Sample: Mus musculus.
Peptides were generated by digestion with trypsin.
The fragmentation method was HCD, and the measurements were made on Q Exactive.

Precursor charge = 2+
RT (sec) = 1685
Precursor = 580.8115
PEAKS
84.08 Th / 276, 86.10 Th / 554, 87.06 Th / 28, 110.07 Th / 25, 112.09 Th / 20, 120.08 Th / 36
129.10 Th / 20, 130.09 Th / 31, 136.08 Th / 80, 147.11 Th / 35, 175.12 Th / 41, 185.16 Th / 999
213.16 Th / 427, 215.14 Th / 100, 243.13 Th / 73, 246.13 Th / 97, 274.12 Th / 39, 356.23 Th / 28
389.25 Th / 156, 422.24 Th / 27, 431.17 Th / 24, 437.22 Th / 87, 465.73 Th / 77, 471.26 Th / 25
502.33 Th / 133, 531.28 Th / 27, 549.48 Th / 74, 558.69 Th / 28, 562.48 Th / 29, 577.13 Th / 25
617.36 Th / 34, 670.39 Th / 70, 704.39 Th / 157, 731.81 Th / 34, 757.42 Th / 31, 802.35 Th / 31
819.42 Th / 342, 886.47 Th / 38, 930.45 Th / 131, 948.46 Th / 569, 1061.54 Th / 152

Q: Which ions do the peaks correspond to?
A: y1+ (147.11) | y2+ (389.25) | y3+ (502.33) | y4+ (617.36) | y5+ (704.39) | y6+ (819.42) | y7+ (948.46) | y8+ (1061.54) | y8++ (531.28) | b2+ (213.16) | y1-H2O+ (129.10) | y1-NH3+ (130.09) | y7-H2O+ (930.45) | y7-H2O++ (465.73) | a2+ (185.16) | LE-CO internal (215.14) | LE internal (243.13) | LK[GG] internal (356.23) | DSDL internal (431.17) | DLK[GG] internal (471.26) | Imm-K-NH3 (84.08) | Imm-L/I (86.10)

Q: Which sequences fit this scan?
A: VLEDSDLK[GG]K
Reliability: secure, 99%
Alternative assignments: none

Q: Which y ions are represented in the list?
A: y1, y2, y3, y4, y5, y6, y7 and y8.

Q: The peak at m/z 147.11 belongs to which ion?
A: m/z 147.11 represents y1+, namely the last residue (K), charge 1+.

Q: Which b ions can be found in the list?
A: b2.

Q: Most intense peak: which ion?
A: Ion a2+ is the peak at m/z 185.16: the first 2 residues (VL), charge 1+, minus CO.